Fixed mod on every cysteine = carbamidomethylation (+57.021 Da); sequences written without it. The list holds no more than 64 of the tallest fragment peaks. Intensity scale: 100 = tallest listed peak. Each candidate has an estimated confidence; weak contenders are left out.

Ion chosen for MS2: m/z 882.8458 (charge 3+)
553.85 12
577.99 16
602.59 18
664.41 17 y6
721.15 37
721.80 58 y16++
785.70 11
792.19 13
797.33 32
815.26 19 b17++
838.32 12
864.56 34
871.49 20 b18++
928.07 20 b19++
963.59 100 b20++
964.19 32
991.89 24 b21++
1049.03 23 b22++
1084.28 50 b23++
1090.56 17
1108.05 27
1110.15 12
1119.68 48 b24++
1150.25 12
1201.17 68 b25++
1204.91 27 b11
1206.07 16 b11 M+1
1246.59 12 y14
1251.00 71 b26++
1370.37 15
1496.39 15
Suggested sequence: QLQGPLHAIFVPVGGGGLIAGIAAYVK
Posterior probability: 99%
Modified residues: none | Calculated mass: 2645.5057 Da | Explained intensity: 64% | Order not shown by the fragments: Q1-V11, P12-V13

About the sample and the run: Biological source: Oryza sativa. The sample: material: undifferentiated cultured cells; extract: tryptic digest; fraction: IEF fraction 5. The sample was digested using trypsin. The data come from LTQ Orbitrap. Expect fragment mass errors of up to 0.5 m/z.